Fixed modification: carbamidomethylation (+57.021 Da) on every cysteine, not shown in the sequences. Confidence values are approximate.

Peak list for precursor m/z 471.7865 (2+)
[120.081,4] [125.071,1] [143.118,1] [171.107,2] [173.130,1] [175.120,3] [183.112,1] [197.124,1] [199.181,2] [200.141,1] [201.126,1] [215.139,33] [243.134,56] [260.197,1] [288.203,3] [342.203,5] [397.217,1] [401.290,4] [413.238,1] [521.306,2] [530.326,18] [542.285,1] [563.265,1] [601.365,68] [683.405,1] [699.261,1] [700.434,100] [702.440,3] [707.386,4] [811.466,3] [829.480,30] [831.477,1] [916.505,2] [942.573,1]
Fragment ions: y1 (175.120), y2 (288.203), y3 (401.290), y4 (530.326), y5 (601.365), y6 (700.434), y7 (829.480), b2 (243.134), b3 (342.203), b4 (413.238), b5 (542.285), y6-NH3 (683.405), y7-H2O (811.466), a2 (215.139)
Possible identities:
1. LEVAELIR, near certain, 99%
Elemental formula: C42H75N11O13; Theoretical neutral mass: 941.5546 Da; Precursor error: +4.1 ppm; Intensity explained: 91%; Bonds covered: 7 of 7; From protein: Protein PHLOEM PROTEIN 2-LIKE A1-like (E5676_scaffold1317G00730, A0A5D3BZV6); Position in protein: 45-52; Taxon: Cucumis melo; Stretches of unproven order: none

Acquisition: organism=Cucumis melo var. momordica. Sample details: material: phloem sap extracellular vesicles. Cleavage enzyme: trypsin. Mass spectrometer: TripleTOF 5600.